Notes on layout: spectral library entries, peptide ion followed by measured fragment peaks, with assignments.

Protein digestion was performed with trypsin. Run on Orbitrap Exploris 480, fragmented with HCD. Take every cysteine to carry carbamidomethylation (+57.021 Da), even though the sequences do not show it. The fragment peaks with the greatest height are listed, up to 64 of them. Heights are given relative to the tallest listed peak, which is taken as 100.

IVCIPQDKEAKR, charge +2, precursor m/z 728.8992
107.949 4%
108.061 1%
110.071 2%
129.102 2%
133.043 10% "imm C(cam)"
147.113 1%
175.119 8% "y1+"
185.165 14% "a2+"
209.103 3%
213.160 10% "b2+"
235.119 1%
246.127 8% "internal-CI-CO"
260.106 2% "internal-VC"
274.122 4% "internal-CI"
282.181 13%
303.214 1% "y2+"
341.146 1% "internal-PQD"
345.196 2% "a3+"
367.270 2%
373.190 48% "b3+"
374.251 2% "y3+"
387.203 1%
395.265 7%
401.186 1%
458.280 3%
486.268 24%
503.293 1% "y4+"
533.768 1% "b9-NH3++"
542.809 4% "y9++"
565.767 3%
576.312 1%
614.312 2% "y10-NH3++"
622.824 21% "y10++"
624.844 15%
631.389 7% "y5+"
672.358 10% "y11++"
696.830 4%
711.355 1%
719.380 2%
719.888 4% "precursor-H2O++"
720.390 4% "precursor-NH3++"
746.418 2% "y6+"
797.416 2%
874.475 3% "y7+"
899.544 1%
929.467 1%
953.521 1% "y8-H2O+"
954.503 3% "b8+"
971.526 100% "y8+"
1014.567 2%
1084.609 9% "y9+"
1227.612 1% "y10-NH3+"
1244.641 17% "y10+"
1248.683 3%
1282.673 3% "b11+"
1283.704 1%
P(correct): 99%

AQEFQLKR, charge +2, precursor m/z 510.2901
100.076 5%
101.071 5% "imm Q"
102.055 8% "imm E"
110.072 7%
120.081 5% "imm F"
128.107 18%
129.102 45%
130.086 11%
136.076 26%
145.097 6%
147.113 20%
155.081 6%
159.076 4%
173.092 17%
173.128 32%
175.119 30% "y1+"
183.076 22% "b2-NH3+"
183.111 5%
185.165 9%
197.128 5%
200.103 46% "b2+"
201.087 17%
201.124 20%
218.150 11%
240.135 11%
258.146 5%
303.213 6% "y2+"
329.145 11% "b3+"
401.731 6% "y6-H2O++"
409.745 12%
410.738 6% "y6++"
416.298 9% "y3+"
429.732 5%
465.260 5%
465.762 17% "y7-H2O++"
466.255 29% "y7-NH3++"
471.330 5%
474.769 9% "y7++"
492.767 18%
501.775 5% "precursor-NH3++"
516.299 13%
534.265 7%
542.779 29%
544.358 14% "y4+"
577.782 5%
586.294 48%
591.317 9%
628.325 5%
635.827 9%
664.340 100%
691.425 36% "y5+"
692.316 6%
692.444 9%
706.357 6%
714.863 62%
719.415 11%
719.854 7%
720.370 6%
802.448 5%
803.443 6% "y6-NH3+"
808.349 9%
818.484 8%
820.467 85% "y6+"
931.499 6% "y7-NH3+"
P(correct): 90%

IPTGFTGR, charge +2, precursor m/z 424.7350
102.055 3%
114.092 4%
120.081 66% "imm F"
128.107 2%
129.102 7%
147.113 2%
155.082 3%
159.077 4% "internal-TG"
159.096 2%
159.113 41%
171.112 12% "internal-PT-CO"
173.128 7%
175.119 8% "y1+"
183.149 9% "a2+"
186.088 4%
187.108 8%
199.108 14% "internal-PT"
201.124 4%
211.145 7% "b2+"
219.149 49%
219.176 2%
238.118 2%
240.134 2%
247.144 6%
257.126 2%
258.145 2%
288.202 10%
310.662 2% "y6-H2O++"
333.189 5% "y3+"
359.185 5% "y7-H2O++"
361.200 3%
368.193 100% "y7++"
386.737 4%
413.720 2%
417.244 4%
442.224 2%
442.731 4%
460.255 2%
480.254 6% "y4+"
492.756 5%
493.253 10%
531.321 3%
537.277 44% "y5+"
542.789 3%
603.309 84%
620.317 4% "y6-H2O+"
621.307 2%
638.326 64% "y6+"
648.307 10%
662.370 3%
664.370 3%
701.433 4%
702.375 15%
717.373 2% "y7-H2O+"
726.356 2%
727.363 4%
728.369 4%
735.377 34% "y7+"
772.484 2%
798.482 2%
818.457 3%
819.461 3%
883.456 3%
884.458 4%
P(correct): 99%

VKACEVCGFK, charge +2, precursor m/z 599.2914
107.825 3%
107.937 1%
110.071 3%
120.081 4% "imm F"
129.102 100% "y1-H2O+"
130.087 4% "y1-NH3+"
136.076 2%
147.113 9% "y1+"
155.117 1%
175.119 2%
183.149 2%
200.139 2% "internal-KA"
211.144 2% "b2-NH3+"
228.134 6%
228.170 13% "b2+"
232.075 1% "internal-AC"
251.150 1%
272.171 12%
281.197 1% "b3-H2O+"
294.182 2% "y2+"
299.208 4% "b3+"
351.203 4% "y3+"
361.116 2% "internal-ACE"
388.163 1%
391.201 2%
460.184 1% "internal-ACEV"
511.233 8% "y4+"
541.244 3% "y9-NH3++"
542.763 1%
549.757 38% "y9++"
566.785 2%
581.382 2%
581.777 1%
582.367 3%
588.280 1% "b5+"
589.778 1%
590.284 3% "precursor-H2O++"
610.302 5% "y5+"
687.350 1% "b6+"
721.344 1%
739.344 6% "y6+"
824.307 2%
860.389 2%
861.392 5%
879.405 1%
899.375 19% "y7+"
904.399 2% "b8+"
924.392 2%
925.391 6%
947.467 1%
952.404 2% "y8-H2O+"
970.412 77% "y8+"
1051.471 2% "b9+"
1098.506 3% "y9+"
P(correct): 99%

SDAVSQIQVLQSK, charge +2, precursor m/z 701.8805
101.071 8% "imm Q"
110.071 10%
120.081 15%
129.102 21% "y1-H2O+"
130.086 6% "y1-NH3+"
136.076 12%
143.117 11% "internal-AV-CO"
147.113 19% "y1+"
171.113 6% "internal-AV"
175.119 6%
185.166 5%
201.087 6%
201.123 6%
203.066 30% "b2+"
215.139 5%
216.098 11% "internal-SQ"
228.134 5% "internal-QV"
229.117 12%
234.145 21% "y2+"
244.165 31%
246.107 5% "a3+"
249.160 6%
258.145 6% "internal-AVS"
260.196 13%
274.103 100% "b3+"
314.170 5%
327.167 8%
329.183 6% "internal-SQI"
342.204 10%
344.192 6% "y3-H2O+"
345.177 21% "y3-NH3+"
361.244 21%
362.204 13% "y3+"
373.171 15% "b4+"
425.240 34%
430.267 13%
443.251 25%
460.202 5% "b5+"
474.330 10%
475.288 24% "y4+"
509.251 11%
538.324 20%
556.316 10%
574.358 14% "y5+"
587.409 7%
588.259 5% "b6+"
616.330 10%
683.339 6% "b7-H2O+"
684.324 8% "b7-NH3+"
684.421 9%
685.394 11% "y6-NH3+"
727.357 5%
815.500 32% "y7+"
897.462 7%
926.531 6% "y8-NH3+"
943.558 18% "y8+"
975.549 11%
999.489 7%
1013.564 10% "y9-NH3+"
1017.491 11%
1026.492 5%
1030.589 94% "y9+"
1046.590 6%
1129.654 11% "y10+"
P(correct): 99%